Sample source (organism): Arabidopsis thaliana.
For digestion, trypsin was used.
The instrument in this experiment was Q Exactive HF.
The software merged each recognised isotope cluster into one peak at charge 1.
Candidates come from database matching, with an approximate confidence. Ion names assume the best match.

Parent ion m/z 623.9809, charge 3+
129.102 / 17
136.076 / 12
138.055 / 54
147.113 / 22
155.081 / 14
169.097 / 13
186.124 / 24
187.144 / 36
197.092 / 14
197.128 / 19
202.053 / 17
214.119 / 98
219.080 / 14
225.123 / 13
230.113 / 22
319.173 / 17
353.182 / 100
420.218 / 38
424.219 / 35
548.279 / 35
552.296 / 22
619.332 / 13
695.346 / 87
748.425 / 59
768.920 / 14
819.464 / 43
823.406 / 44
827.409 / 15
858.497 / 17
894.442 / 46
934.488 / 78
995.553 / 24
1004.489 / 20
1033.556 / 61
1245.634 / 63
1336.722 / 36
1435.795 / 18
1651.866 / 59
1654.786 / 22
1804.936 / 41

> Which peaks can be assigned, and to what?
147.11: y1; 858.50: y8; 995.55: y9; 619.33: y11^2; 1336.72: y12; 1435.80: y13; 768.92: y14^2; 1651.87: y15; 219.08: b2; 129.10: y1-18; 155.08: b2-64

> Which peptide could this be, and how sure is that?
AM[+15.9949]DTVVNQHGLDIEALK, strong

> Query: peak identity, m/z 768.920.
It is y14^2 at m/z 768.920: the last 14 residues (TVVNQHGLDIEALK), charge 2+.

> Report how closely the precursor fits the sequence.
Since the calculated m/z is 623.9840, the error works out to -5.0 ppm.

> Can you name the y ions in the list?
y1, y8, y9, y11, y12, y13, y14 and y15.